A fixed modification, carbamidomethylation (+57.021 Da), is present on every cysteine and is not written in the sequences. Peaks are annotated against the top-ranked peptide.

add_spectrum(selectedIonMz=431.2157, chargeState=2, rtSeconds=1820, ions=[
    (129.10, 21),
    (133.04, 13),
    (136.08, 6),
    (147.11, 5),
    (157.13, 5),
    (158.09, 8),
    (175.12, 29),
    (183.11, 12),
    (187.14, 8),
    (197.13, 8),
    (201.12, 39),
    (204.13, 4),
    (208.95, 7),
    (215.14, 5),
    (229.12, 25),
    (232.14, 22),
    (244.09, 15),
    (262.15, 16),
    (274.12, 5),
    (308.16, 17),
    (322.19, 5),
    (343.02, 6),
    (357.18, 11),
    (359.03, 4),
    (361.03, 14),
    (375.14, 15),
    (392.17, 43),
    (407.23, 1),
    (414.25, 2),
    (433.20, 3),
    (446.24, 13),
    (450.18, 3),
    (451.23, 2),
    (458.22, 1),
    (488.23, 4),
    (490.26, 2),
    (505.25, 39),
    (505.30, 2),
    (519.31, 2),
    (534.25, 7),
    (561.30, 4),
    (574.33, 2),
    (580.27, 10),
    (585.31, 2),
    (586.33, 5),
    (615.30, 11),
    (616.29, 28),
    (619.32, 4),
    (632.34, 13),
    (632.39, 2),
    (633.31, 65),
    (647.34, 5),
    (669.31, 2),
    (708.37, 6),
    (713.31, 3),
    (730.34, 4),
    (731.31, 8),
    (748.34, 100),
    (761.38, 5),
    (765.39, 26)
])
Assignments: 175.12 y1+ | 232.14 y2+ | 392.17 y3+ | 505.25 y4+ | 633.31 y5+ | 748.34 y6+ | 229.12 b2+ | 357.18 b3+ | 158.09 y1-NH3+ | 375.14 y3-NH3+ | 488.23 y4-NH3+ | 616.29 y5-NH3+ | 730.34 y6-H2O+ | 731.31 y6-NH3+ | 201.12 a2+ | 244.09 int. DQ | 274.12 int. LC | 133.04 imm. C(cam)
Proposed peptide: IDQLCGR, probability 99%
PTMs: only the fixed ones
Mass error: -0.7 ppm
Explained intensity: 63%
Bond coverage: 6 of 6
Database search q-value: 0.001
Observed mass: 860.417 Da
Order not shown by the fragments: none

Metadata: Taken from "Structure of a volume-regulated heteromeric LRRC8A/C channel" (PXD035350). Species listed for the study: Homo sapiens and Mus musculus. Digestion enzyme: trypsin. The data come from Orbitrap Exploris 480.